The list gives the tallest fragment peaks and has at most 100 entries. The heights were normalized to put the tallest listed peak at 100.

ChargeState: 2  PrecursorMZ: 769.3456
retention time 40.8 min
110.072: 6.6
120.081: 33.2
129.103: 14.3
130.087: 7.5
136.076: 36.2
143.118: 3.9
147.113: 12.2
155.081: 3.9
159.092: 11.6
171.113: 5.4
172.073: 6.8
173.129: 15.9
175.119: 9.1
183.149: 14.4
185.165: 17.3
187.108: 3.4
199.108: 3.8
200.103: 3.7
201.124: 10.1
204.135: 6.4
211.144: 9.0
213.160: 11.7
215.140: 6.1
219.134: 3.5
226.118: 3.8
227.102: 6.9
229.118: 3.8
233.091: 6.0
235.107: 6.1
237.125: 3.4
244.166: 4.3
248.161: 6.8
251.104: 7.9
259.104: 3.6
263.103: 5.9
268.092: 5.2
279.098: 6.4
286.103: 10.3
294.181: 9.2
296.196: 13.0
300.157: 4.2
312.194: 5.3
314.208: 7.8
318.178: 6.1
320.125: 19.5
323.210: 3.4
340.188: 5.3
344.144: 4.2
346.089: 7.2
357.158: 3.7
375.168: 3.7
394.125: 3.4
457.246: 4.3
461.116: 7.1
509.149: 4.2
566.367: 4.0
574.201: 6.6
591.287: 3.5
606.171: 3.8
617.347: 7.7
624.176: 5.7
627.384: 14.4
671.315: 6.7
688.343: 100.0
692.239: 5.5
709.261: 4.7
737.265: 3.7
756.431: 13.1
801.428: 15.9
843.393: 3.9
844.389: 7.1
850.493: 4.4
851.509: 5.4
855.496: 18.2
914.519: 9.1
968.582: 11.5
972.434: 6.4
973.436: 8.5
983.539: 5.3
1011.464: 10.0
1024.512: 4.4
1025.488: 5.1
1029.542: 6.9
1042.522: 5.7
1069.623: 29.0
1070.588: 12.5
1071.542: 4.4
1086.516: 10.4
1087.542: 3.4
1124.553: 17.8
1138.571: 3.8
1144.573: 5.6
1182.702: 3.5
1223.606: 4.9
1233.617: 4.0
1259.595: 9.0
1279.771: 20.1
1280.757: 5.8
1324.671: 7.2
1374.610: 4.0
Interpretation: YDDDDLIPWTER 99%
Molecular formula: C68H96N16O25 | Calculated mass: 1536.6733 Da | Error: +2.2 ppm | Bond coverage: 9 of 11 | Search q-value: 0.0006 | Protein match: Uncharacterized trans-sulfuration enzyme YHR112C (YHR112C, P38716) | Organism: Saccharomyces cerevisiae | Neutral mass: 1536.677 Da | Order not fixed by the main ion series: W9-E11
Marked peaks: 136.076 -> immonium Y; 159.092 -> immonium W; 175.119 -> y(1); 251.104 -> a(2); 279.098 -> b(2); 344.144 -> DDL internal; 346.089 -> DDD internal; 394.125 -> b(3); 461.116 -> DDDD internal; 509.149 -> b(4); 591.287 -> y(4); 606.171 -> b(5)-H2O; 624.176 -> b(5); 671.315 -> y(5)-NH3; 688.343 -> y(5); 737.265 -> b(6); 801.428 -> y(6); 914.519 -> y(7); 1029.542 -> y(8); 1144.573 -> y(9); 1259.595 -> y(10); 1374.610 -> y(11)

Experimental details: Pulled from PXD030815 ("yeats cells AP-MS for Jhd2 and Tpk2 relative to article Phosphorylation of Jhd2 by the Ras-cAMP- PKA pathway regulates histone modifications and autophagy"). The sample under study is from Saccharomyces cerevisiae. Sample details: material: affinity-purified protein complexes from cell lysate; medium: YPD rich medium; time: grown to OD600 1.0; extract: anti-FLAG or IgG bead affinity purification, on-bead trypsin digest. Peptides were generated by digestion with trypsin. MS2 spectra: HCD, acquired on Q Exactive HF.